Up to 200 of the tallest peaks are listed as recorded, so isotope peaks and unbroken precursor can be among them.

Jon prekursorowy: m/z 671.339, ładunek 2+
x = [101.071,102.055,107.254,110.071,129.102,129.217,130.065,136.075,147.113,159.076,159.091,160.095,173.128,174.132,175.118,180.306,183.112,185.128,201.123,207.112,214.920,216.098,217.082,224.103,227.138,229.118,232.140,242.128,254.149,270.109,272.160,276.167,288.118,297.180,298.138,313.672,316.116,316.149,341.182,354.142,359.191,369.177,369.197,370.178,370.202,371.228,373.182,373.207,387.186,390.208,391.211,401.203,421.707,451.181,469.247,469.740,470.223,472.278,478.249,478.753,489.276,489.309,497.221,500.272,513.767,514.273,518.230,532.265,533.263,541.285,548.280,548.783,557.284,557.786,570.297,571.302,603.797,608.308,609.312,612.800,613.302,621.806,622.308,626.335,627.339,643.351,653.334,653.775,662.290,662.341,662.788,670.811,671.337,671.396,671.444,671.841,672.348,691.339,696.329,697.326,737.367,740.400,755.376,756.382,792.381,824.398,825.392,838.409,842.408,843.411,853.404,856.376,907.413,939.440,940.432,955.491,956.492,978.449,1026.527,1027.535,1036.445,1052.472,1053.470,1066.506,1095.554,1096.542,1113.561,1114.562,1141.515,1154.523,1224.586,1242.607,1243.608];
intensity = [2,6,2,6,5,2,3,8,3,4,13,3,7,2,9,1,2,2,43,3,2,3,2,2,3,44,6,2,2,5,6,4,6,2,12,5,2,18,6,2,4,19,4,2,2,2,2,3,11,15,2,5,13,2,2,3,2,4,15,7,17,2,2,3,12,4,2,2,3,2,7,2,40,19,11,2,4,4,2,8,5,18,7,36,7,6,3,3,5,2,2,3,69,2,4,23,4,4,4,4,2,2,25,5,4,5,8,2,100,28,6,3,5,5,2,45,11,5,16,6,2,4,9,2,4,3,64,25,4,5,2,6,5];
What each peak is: 102.06 E immonium | 110.07 H immonium | 159.08 int. SA | 175.12 y_1 | 185.13 int. AL | 201.12 a_2 | 216.10 int. NT | 217.08 int. ES | 229.12 b_2 | 254.15 int. SAL-H2O | 270.11 int. ESA-H2O | 272.16 int. SAL | 276.17 y_2 | 288.12 int. ESA | 298.14 b_3-H2O | 316.15 b_3 | 354.14 int. SEH | 359.19 a_4 | 369.18 b_4-H2O | 370.18 b_4-H2O isotope | 373.18 y_3-NH3 | 387.19 b_4 | 390.21 y_3 | 391.21 y_3 isotope | 401.20 int. ESAL | 421.71 y_7++ | 469.25 y_8-H2O++ | 469.74 y_8-NH3++ | 472.28 a_5 | 478.25 y_8++ | 478.75 y_8++ isotope | 489.28 y_4 | 500.27 b_5 | 513.77 y_9++ | 514.27 y_9++ isotope | 548.28 y_10-H2O++ | 548.78 y_10-H2O++ isotope | 557.28 y_10++ | 557.79 y_10++ isotope | 612.80 y_11-H2O++ | 613.30 y_11-H2O++ isotope | 621.81 y_11++ | 622.31 y_11++ isotope | 626.34 y_5 | 627.34 y_5 isotope | 671.34 precursor++ | 671.84 precursor++ isotope | 672.35 precursor++ 2nd isotope | 737.37 y_6-H2O | 755.38 y_6 | 756.38 y_6 isotope | 824.40 y_7-H2O | 842.41 y_7 | 843.41 y_7 isotope | 853.40 b_8 | 955.49 y_8 | 956.49 y_8 isotope | 1026.53 y_9 | 1027.54 y_9 isotope | 1066.51 b_10 | 1095.55 y_10-H2O | 1096.54 y_10-NH3 | 1113.56 y_10 | 1114.56 y_10 isotope | 1224.59 y_11-H2O | 1242.61 y_11 | 1243.61 y_11 isotope
Putative IDs:
#1 VESALSEHVNTR: 0.99
Formula: C55H92N18O21
Matched intensity: 80%
Bond coverage: 11 of 11
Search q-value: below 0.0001
Observed mass: 1340.663 Da

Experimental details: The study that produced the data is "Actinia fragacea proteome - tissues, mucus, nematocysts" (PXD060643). Taxon: Actinia fragacea. Experimental condition: material: nematocysts; extract: SDT buffer protein extract, trypsin digest. Peptides were produced with trypsin as the protease. Run on Q Exactive HF.